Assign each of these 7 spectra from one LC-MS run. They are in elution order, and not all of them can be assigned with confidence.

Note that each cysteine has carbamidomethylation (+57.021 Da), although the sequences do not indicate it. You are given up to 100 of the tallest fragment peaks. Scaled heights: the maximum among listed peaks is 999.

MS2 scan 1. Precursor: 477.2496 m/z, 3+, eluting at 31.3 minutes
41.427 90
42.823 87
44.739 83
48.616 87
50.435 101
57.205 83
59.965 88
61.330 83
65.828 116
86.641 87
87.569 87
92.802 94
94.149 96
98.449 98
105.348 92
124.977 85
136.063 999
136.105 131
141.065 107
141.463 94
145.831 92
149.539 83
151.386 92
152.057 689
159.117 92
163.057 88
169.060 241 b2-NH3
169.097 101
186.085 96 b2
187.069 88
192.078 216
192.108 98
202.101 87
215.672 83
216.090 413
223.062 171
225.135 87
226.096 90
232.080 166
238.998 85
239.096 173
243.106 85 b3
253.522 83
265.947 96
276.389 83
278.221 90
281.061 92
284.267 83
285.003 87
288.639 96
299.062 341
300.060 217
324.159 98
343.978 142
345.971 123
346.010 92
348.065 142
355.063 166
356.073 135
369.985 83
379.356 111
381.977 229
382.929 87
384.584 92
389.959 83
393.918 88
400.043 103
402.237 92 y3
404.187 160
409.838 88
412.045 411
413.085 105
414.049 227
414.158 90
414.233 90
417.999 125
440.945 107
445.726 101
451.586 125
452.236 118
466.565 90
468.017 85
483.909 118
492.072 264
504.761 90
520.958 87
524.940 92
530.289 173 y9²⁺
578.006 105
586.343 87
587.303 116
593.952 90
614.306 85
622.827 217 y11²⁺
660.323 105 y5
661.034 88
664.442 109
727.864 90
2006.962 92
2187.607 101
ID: GQGQGLTKEEVQR (65%)

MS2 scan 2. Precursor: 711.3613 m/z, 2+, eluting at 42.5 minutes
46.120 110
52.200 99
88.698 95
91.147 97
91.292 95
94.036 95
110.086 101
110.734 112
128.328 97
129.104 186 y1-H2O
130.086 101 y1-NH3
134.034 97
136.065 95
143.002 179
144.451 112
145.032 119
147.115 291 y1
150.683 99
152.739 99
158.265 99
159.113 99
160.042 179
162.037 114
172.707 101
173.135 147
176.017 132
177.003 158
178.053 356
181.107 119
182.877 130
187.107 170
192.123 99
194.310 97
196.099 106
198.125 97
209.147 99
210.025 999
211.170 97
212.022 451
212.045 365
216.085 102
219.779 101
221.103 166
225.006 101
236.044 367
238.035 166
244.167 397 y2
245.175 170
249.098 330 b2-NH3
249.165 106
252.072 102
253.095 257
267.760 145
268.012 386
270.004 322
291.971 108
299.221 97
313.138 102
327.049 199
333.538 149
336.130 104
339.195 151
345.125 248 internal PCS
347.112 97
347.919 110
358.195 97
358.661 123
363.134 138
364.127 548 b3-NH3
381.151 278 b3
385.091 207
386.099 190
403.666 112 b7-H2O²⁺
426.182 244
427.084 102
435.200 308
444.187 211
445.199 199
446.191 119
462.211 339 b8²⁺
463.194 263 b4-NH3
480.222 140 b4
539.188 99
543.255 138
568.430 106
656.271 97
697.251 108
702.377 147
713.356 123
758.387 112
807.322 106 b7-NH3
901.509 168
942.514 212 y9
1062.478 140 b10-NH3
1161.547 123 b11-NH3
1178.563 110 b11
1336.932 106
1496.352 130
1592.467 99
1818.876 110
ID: QHDVPCSVVGVPK (90%)
Modifications: only the fixed ones
Calculated mass: 1420.7133 Da
Organism: Chlamydomonas reinhardtii

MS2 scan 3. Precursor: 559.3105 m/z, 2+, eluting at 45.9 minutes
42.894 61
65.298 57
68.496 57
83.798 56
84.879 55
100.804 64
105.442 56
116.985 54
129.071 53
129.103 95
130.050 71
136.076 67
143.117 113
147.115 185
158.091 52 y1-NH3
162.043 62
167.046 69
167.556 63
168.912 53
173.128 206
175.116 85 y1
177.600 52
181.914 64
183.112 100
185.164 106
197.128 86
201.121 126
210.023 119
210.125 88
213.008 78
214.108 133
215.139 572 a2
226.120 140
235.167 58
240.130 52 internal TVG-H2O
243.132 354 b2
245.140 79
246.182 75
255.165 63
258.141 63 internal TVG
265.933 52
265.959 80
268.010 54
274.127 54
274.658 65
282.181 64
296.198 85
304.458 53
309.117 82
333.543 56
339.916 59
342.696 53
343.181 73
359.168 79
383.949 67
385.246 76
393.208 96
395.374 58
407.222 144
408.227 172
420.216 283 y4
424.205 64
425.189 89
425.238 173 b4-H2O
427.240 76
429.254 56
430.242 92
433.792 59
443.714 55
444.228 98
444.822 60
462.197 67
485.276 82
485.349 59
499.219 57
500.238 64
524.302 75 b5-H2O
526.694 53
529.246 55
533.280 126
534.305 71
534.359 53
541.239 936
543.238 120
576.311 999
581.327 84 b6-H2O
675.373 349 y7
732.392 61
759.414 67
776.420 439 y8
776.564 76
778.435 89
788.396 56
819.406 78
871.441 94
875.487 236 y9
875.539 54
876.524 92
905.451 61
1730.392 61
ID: ELVTVGVSASR (98%)
Modifications: none
Calculated mass: 1116.6139 Da
Organism: Chlamydomonas reinhardtii

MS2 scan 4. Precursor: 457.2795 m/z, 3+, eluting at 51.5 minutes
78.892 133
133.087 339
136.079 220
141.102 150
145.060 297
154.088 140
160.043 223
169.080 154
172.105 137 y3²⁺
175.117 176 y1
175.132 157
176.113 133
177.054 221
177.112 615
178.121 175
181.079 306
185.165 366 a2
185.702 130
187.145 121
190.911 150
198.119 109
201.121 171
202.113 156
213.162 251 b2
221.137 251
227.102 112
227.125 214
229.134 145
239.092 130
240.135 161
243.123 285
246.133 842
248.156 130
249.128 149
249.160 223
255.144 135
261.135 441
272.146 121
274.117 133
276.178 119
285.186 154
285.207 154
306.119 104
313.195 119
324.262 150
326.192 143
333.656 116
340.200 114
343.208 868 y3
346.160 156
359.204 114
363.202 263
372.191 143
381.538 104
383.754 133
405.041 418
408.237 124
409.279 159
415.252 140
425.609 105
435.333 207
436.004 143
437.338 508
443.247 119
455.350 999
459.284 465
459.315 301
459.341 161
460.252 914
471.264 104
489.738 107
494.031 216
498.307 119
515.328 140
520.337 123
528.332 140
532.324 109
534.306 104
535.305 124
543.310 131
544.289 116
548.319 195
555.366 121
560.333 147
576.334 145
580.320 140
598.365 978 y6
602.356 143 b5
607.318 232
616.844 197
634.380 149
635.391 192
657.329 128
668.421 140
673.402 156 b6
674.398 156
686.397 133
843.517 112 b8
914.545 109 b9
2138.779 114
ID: IVFKNAVAALPAR (85%)
Modifications: none
Calculated mass: 1368.8242 Da
Organism: Chlamydomonas reinhardtii

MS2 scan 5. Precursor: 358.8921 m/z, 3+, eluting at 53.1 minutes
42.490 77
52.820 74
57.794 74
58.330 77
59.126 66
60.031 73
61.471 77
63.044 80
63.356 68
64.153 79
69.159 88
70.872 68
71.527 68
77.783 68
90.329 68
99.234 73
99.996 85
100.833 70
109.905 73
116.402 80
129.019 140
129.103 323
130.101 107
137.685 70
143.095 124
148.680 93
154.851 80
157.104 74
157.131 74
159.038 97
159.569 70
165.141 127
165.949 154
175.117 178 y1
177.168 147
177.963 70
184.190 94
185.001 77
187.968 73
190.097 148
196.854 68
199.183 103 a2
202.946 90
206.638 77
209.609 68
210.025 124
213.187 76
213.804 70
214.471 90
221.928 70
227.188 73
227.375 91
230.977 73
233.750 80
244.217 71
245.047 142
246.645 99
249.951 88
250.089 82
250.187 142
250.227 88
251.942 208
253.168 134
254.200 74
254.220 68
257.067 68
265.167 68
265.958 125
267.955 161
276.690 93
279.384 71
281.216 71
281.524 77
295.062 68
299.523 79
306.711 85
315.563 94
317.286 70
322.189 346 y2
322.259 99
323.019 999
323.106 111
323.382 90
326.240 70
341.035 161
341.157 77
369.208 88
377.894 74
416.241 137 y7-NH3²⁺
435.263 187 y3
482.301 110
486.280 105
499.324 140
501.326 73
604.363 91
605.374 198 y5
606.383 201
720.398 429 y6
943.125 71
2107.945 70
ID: LIKDGLIFR (85%)
Modifications: none
Calculated mass: 1073.6597 Da
Organism: Chlamydomonas reinhardtii

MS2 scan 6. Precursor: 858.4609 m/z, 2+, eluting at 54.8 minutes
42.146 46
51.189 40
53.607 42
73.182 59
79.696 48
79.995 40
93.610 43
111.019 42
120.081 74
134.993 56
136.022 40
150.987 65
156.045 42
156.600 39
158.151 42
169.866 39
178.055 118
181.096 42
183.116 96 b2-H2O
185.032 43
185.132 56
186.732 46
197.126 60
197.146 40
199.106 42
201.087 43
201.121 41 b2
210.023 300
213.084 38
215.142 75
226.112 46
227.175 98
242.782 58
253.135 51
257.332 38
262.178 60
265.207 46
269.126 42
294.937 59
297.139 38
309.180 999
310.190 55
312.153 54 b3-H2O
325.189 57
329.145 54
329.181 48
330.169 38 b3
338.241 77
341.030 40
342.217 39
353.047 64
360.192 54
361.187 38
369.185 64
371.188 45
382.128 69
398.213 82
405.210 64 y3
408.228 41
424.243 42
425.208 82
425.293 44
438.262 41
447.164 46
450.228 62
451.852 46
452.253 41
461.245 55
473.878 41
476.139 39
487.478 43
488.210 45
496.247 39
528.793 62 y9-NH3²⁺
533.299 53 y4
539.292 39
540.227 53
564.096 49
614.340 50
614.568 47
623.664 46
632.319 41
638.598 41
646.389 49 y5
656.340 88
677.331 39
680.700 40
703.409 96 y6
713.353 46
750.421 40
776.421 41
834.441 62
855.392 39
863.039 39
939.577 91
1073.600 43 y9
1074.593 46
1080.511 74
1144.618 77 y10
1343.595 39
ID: VTELEAQLEGLKTER (90%)
Modifications: none
Calculated mass: 1714.9101 Da
Organism: Chlamydomonas reinhardtii

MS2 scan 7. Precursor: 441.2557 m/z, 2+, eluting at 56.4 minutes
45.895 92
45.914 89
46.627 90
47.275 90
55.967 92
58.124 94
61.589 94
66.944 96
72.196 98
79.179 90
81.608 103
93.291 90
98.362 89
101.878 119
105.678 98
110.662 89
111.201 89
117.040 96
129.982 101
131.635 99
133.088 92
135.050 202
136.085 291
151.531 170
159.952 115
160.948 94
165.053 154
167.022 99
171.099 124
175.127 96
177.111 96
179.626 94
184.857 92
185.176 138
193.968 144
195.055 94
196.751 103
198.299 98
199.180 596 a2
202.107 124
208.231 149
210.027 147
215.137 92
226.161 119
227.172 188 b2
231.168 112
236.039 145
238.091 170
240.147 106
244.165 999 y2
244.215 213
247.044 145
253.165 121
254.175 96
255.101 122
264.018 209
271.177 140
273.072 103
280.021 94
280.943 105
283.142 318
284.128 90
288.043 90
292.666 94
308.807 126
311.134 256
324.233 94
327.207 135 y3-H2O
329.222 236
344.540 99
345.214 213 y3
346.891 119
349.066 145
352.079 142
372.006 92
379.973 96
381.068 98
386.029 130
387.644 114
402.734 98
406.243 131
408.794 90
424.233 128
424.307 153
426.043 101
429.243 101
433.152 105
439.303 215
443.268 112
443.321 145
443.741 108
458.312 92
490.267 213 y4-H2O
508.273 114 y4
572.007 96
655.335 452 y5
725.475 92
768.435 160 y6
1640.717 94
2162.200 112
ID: LLFYTPK (80%)

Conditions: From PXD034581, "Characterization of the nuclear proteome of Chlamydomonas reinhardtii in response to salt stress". Material from Chlamydomonas reinhardtii was analysed. The study examines how the green alga Chlamydomonas reinhardtii adapts to moderate salt stress, which raises neutral lipid content without slowing growth. Exponential-phase cultures were given 0.1 M NaCl or plain TAP medium for 24 hours, and the nuclear proteome was compared in three biological replicates per condition. The sample: strain: CC-503 cw92 mt+; material: cells; extract: nuclear proteins; medium: TAP medium; time: 24 h. The peptides result from digestion with trypsin. Mass spectrometer: maXis.